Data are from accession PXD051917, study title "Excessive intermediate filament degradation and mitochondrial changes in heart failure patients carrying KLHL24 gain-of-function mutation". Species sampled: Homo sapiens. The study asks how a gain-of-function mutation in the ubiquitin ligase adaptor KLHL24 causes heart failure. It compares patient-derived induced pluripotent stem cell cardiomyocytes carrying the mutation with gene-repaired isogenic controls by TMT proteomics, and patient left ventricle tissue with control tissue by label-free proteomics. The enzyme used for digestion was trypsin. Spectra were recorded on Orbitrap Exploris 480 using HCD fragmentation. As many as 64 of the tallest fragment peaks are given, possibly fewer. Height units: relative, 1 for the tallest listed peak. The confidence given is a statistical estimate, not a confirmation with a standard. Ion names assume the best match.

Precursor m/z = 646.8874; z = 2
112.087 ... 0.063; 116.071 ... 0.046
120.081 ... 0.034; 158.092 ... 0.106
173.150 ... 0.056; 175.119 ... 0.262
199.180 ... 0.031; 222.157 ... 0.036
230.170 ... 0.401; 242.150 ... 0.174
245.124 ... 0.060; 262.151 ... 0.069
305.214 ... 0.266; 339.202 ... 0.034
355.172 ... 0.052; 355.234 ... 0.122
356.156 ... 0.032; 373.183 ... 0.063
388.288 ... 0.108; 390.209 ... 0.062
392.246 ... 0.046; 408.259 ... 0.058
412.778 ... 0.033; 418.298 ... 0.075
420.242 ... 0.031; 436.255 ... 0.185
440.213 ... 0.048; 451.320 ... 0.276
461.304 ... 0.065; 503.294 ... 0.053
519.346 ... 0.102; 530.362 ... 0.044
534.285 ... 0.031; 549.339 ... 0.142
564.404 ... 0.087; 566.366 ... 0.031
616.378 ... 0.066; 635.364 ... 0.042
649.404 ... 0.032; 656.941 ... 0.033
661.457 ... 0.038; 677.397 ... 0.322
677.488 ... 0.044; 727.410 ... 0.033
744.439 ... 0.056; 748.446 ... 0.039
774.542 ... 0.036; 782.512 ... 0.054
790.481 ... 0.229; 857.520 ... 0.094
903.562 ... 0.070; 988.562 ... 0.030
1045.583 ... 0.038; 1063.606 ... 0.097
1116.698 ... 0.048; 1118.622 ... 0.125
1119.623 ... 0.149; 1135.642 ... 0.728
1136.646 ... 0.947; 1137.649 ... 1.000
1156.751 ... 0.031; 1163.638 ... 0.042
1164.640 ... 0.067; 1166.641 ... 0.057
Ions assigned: y1 +R (175.119), y2 +S (262.151), y3 +Q (390.209), y4 +I (503.294), y5 +L (616.378), y6 +Q (744.439), y7 +L (857.520), b1 +[+304.2071]-M (436.255), b2 +L (549.339), b3 +Q (677.397), b4 +L (790.481), b5 +I (903.562), y1-NH3 (158.092), y2-NH3 (245.124), y3-NH3 (373.183), y6-NH3 (727.410), a1 (408.259), a3 (649.404), int LQL (355.234), immonium R-NH3 (112.087), cleaved tag (305.214)
Possible identities:
1. [+304.2071]-MLQLIQSR	0.99
Modifications: a TMTpro tag on the N-terminus; Molecular formula: C50[13C]7H102N14[15N]2O15S; Theoretical neutral mass: 1291.7607 Da; Bond coverage: 7 of 7; Source protein: Endoplasmic reticulum-Golgi intermediate compartment protein 2 (ERGIC2, Q96RQ1); Protein's organism: Homo sapiens